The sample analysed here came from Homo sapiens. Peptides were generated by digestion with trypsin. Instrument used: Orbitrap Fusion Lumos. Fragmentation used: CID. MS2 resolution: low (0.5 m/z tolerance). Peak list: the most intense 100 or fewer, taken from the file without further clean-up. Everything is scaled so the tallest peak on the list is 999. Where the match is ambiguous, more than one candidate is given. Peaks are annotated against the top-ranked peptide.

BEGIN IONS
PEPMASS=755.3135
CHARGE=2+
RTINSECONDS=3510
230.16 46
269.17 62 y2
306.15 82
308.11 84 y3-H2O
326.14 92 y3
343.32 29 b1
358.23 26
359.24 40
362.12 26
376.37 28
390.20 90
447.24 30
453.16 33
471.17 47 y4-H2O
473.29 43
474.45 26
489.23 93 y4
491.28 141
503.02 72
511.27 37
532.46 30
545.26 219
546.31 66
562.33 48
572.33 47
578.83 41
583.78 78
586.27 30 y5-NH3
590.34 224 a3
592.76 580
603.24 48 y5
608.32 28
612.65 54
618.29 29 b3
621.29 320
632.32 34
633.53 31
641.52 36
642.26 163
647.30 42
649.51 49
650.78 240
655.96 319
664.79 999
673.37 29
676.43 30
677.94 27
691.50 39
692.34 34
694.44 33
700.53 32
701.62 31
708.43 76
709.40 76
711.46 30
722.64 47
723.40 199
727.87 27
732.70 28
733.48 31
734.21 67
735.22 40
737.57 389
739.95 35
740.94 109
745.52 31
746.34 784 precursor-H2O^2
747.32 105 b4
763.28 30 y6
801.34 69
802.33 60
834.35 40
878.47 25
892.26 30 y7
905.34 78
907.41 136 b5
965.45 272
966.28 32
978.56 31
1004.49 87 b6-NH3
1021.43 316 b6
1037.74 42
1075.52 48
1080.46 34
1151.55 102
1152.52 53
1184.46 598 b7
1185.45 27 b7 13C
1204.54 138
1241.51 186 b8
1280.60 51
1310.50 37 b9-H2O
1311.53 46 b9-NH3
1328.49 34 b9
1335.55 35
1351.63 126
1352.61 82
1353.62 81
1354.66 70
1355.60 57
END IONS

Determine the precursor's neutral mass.
1508.612 Da, the result of (m/z minus 1.00728) times 2.

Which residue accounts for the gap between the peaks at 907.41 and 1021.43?
The residue matching the gap of 114.02 is asparagine (N), residue mass 114.04.

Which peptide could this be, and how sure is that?
[TMT6plex]-IC[Carbamidomethyl]DEC[Carbamidomethyl]NYGSY
Est. probability: 99%

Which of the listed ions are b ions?
b1, b3, b4, b5, b6, b7, b8 and b9.

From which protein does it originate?
PHD finger-like domain-containing protein 5A (PHF5A, Q7RTV0), residues 45 to 54.